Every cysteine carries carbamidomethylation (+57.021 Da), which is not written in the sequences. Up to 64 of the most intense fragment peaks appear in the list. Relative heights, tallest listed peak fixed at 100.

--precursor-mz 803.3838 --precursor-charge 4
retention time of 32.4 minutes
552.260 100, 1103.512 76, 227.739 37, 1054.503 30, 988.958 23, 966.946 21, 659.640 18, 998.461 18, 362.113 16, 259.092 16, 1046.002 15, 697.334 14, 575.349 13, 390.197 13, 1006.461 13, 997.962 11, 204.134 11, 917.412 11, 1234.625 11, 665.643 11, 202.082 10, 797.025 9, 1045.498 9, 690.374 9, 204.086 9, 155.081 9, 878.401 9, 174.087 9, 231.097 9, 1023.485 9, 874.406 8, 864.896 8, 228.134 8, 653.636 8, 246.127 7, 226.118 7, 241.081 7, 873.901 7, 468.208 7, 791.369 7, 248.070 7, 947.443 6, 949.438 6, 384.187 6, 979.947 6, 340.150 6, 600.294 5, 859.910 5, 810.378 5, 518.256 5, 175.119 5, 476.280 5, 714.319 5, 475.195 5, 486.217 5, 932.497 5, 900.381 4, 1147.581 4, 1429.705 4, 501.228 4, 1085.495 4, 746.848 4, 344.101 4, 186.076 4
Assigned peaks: 204.134 [y2 +GK], 390.197 [y4 +GE], 518.256 [y5 +Q], 791.369 [y7 +CL], 878.401 [y8 +S], 949.438 [y9 +A], 1006.461 [y10 +G], 1103.512 [y11 +P], 552.260 [y11^2], 259.092 [b2 +EE], 486.217 [b4 +VQ], 873.901 [b16^2], 947.443 [b17^2 +F], 997.962 [b18^2 +T], 665.643 [b18^3], 1054.503 [b19^2 +L], 501.228 [y5-NH3], 1085.495 [y11-H2O], 600.294 [y12-NH3^2], 859.910 [y17-H2O^2], 241.081 [b2-H2O], 340.150 [b3-H2O], 468.208 [b4-H2O], 864.896 [b16-H2O^2], 988.958 [b18-H2O^2], 1045.498 [b19-H2O^2], 231.097 [a2], 155.081 [int PG], 226.118 [int PGA], 228.134 [int VQ], 248.070 [int SC], 874.406 [b16^2+i], 998.461 [b18^2+i], 1046.002 [b19-H2O^2+i]
Leading candidate: EEVQITQVHSHEGSGQFTLPGASCLQGEGK, probability 90%
Share of listed intensity explained: 63%; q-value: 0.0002; Order taken from the database: V3-Q4, I5-Q16, C24-L25, G27-E28, G29-K30
Probably co-isolated: NSCIVCNMGHSNTEIDVTSLR, charge 3, m/z 803.03; its peaks: 175.119 [y1], 202.082 [b2], 362.113 [b3], 475.195 [b4], 476.280 [y4], 575.349 [y5], 690.374 [y6], 932.497 [y8], 1234.625 [y11]

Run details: Proteins were proteolysed with trypsin. MS/MS fragmentation: HCD.